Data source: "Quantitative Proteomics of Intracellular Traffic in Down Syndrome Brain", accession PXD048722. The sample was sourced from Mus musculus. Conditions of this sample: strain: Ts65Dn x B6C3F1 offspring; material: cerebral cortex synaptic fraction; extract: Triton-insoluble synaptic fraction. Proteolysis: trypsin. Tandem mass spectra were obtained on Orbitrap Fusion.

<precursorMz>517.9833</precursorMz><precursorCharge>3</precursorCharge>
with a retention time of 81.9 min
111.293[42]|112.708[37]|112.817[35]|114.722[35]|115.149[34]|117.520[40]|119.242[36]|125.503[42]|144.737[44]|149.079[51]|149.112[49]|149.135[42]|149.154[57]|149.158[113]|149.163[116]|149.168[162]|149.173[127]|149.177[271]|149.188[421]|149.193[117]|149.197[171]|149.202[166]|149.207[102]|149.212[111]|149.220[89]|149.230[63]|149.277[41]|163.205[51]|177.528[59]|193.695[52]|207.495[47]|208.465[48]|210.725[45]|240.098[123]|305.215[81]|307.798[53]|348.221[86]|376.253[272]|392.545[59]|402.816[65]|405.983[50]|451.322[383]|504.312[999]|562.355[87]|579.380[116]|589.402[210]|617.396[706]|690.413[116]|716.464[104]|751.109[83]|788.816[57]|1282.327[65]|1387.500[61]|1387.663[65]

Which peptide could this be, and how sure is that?
1) [TMTpro]-AQLVEQQK[TMTpro], secure, 99%

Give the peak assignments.
305.215: whole tag | 376.253: b1 | 451.322: y1 | 504.312: b2 | 562.355: y2-NH3 | 579.380: y2 | 589.402: a3 | 617.396: b3 | 690.413: y3-NH3 | 716.464: b4

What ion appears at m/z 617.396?
It is b3 at m/z 617.396: the first 3 residues (AQL), charge 1+.

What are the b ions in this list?
b1, b2, b3 and b4.

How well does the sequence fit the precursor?
The calculated m/z is 517.9832, so the error is +0.2 ppm.